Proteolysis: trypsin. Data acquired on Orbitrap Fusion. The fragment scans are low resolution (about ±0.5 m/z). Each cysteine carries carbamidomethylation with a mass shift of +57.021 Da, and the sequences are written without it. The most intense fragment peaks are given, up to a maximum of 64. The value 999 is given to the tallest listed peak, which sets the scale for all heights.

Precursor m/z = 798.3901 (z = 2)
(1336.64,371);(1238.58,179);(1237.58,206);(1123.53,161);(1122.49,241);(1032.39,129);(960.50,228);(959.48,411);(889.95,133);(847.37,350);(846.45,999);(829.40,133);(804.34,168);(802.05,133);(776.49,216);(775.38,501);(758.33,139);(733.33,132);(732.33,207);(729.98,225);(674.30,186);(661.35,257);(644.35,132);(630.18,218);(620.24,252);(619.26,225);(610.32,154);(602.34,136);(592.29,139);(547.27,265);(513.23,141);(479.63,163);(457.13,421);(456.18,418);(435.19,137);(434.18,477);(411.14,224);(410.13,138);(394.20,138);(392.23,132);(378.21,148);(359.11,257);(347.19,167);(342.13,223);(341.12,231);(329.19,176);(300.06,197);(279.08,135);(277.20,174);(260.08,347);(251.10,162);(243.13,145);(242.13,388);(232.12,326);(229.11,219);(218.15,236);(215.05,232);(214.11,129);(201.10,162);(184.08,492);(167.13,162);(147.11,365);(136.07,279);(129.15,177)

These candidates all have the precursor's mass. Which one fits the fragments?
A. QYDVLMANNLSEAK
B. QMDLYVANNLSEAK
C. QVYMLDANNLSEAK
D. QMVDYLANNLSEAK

The answer is D.

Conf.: confident, 99%
Peak assignments: y1 147.11; y2 218.15; y3 347.19; y4 434.18; y5 547.27; y6 661.35; y7 775.38; y8 846.45; y9 959.48; y10 1122.49; y11 1237.58; y12 1336.64; b2 260.08; b3 359.11; y1-H2O 129.15; y2-NH3 201.10; y3-H2O 329.19; y6-NH3 644.35; y7-NH3 758.33; y8-NH3 829.40; b2-H2O 242.13; b3-H2O 341.12; b4-H2O 456.18; b4-NH3 457.13; b5-H2O 619.26; b5-NH3 620.24; b6-H2O 732.33; b7-NH3 804.34; b9-NH3 1032.39; a2 232.12; imm Y 136.07; y4 isotope 435.19; y7 isotope 776.49; y8 isotope 847.37; y9 isotope 960.50; y10 isotope 1123.53; y11 isotope 1238.58